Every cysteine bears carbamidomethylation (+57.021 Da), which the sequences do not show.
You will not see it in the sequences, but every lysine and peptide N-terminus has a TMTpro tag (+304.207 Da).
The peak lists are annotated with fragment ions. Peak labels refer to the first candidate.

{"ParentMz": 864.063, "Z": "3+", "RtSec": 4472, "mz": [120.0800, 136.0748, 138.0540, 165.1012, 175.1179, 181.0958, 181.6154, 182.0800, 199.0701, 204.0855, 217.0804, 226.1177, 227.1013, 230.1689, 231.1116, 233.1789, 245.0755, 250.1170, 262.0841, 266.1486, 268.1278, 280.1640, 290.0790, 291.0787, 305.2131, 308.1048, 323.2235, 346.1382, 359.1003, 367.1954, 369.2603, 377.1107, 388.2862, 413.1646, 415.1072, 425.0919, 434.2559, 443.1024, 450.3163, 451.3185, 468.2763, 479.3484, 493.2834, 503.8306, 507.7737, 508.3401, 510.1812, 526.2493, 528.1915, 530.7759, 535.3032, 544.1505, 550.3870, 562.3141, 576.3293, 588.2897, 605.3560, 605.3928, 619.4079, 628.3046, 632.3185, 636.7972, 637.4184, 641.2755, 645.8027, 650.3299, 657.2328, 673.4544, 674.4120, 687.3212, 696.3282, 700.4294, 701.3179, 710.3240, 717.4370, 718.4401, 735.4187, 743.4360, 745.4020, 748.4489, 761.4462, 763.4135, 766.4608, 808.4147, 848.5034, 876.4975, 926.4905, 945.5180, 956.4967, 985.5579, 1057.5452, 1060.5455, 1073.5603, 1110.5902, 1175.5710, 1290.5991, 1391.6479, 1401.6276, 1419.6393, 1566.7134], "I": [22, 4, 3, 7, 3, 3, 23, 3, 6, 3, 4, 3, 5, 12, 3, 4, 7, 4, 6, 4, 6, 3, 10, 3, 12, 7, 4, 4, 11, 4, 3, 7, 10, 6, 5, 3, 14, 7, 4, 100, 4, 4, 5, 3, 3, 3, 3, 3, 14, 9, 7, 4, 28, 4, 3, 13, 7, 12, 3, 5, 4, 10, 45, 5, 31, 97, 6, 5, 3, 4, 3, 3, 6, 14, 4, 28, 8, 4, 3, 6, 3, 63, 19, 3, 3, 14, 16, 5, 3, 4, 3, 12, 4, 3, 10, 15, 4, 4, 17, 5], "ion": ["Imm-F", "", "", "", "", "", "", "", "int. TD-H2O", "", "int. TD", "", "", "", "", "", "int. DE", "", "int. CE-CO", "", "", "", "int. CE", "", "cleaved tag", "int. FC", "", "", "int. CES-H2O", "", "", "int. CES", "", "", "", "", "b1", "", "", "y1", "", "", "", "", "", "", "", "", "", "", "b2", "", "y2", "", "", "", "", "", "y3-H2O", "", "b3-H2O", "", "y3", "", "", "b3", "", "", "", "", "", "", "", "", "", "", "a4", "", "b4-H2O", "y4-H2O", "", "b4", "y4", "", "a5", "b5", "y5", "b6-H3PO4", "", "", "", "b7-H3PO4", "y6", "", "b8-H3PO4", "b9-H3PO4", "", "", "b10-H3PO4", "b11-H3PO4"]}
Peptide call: ETDILS[+79.9663]DDDEFCESVK
Posterior probability: 0.99
Molecular formula: C94[13C]14H171N20[15N]4O44PS
Theoretical neutral mass: 2589.1690 Da
Share of listed intensity explained: 59%
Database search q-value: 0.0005
From protein: Rho guanine nucleotide exchange factor TIAM1 (TIAM1, Q13009)
Protein positions: 1501-1516
Organism: Homo sapiens
Observed mass: 2589.167 Da

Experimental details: The sample was obtained from Homo sapiens. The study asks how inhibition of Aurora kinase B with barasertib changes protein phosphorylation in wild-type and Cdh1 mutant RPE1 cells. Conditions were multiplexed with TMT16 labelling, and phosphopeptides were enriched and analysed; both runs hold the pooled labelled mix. Proteins were proteolysed with trypsin. Data were collected with HCD fragmentation on Orbitrap Eclipse.